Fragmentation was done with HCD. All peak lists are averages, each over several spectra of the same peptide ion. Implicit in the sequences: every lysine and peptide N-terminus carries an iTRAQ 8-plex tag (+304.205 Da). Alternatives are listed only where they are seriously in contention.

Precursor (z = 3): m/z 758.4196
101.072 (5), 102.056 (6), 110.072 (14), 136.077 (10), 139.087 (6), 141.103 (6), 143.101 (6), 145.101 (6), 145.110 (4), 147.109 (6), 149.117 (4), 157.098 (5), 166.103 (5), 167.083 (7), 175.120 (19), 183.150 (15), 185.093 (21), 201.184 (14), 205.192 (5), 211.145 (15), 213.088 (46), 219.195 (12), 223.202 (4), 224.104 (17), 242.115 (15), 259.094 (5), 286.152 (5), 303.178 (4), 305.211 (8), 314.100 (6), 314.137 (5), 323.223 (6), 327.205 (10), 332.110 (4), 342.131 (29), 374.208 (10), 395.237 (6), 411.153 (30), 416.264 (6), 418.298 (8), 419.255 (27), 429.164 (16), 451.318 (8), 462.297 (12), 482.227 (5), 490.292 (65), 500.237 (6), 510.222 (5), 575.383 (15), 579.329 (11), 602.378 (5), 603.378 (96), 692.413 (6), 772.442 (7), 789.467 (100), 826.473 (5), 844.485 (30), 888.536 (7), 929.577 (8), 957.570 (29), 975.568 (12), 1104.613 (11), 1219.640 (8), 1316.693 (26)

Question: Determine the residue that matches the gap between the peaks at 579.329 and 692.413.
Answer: The two peaks differ by 113.084; this matches leucine or isoleucine (L/I), residue mass 113.084.

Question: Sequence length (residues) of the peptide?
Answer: Residue count: 18.

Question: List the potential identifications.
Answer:
* NAIPSGIPDESVPLYLQR, probability 99%

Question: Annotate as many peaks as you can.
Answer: Q immonium 101.07 | E immonium 102.06 | Y immonium 136.08 | internal PS-CO 157.10 | internal PS-H2O 167.08 | y1 175.12 | internal IP-CO 183.15 | internal PS 185.09 | internal IP 211.15 | internal PD 213.09 | internal PSG-H2O 224.10 | internal PSG 242.12 | y2-NH3 286.15 | y2 303.18 | intact tag 305.21 | internal DES-H2O 314.10 | internal DES 332.11 | internal PDE 342.13 | internal PLY 374.21 | y6++ 395.24 | y3 416.26 | b1 419.26 | internal PDES 429.16 | a2 462.30 | b2 490.29 | a3 575.38 | y4 579.33 | b3 603.38 | y5 692.41 | y6-NH3 772.44 | y6 789.47 | b6-H2O 826.47 | b6 844.49 | y7 888.54 | a7 929.58 | b7 957.57 | y8 975.57 | y9 1104.61 | y10 1219.64 | y11 1316.69